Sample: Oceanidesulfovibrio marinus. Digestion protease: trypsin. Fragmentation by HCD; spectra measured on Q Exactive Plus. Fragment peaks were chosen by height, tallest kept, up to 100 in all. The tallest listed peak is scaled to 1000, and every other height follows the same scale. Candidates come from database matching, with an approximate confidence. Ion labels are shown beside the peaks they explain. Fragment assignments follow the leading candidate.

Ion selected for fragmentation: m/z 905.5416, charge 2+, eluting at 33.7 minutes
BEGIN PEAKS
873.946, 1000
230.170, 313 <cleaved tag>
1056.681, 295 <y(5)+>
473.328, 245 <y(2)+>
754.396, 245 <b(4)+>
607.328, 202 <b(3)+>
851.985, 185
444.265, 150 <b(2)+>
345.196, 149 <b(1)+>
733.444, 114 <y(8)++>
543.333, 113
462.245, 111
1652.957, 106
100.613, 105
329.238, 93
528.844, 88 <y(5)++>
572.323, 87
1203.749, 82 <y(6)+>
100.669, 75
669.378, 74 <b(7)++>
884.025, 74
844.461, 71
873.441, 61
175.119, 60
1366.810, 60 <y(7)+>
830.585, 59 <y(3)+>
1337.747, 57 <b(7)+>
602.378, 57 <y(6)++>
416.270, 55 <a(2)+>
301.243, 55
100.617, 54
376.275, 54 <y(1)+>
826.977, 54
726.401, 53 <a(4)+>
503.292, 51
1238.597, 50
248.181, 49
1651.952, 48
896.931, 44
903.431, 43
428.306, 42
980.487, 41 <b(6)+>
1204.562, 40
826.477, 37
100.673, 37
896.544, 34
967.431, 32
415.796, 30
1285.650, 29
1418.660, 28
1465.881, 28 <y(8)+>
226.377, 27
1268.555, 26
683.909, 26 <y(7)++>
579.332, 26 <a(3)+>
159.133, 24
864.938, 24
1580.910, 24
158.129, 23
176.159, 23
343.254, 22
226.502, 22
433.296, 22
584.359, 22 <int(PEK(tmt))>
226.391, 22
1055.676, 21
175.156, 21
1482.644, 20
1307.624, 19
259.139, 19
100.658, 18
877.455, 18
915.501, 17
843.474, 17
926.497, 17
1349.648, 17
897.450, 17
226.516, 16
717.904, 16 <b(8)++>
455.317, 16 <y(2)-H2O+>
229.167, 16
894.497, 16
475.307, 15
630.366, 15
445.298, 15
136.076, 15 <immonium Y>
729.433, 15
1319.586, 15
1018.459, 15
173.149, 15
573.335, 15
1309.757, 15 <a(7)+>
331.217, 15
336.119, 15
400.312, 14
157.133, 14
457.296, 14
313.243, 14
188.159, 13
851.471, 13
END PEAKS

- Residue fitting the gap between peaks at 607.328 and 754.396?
  Gap: 147.068 | Match: phenylalanine (F) | Residue mass: 147.068

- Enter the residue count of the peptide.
  9 residues long.

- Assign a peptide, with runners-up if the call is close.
  (tmt)-DVYFPEK(tmt)PK(tmt) (confident)

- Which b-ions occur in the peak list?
  b1, b2, b3, b4, b6, b7 and b8.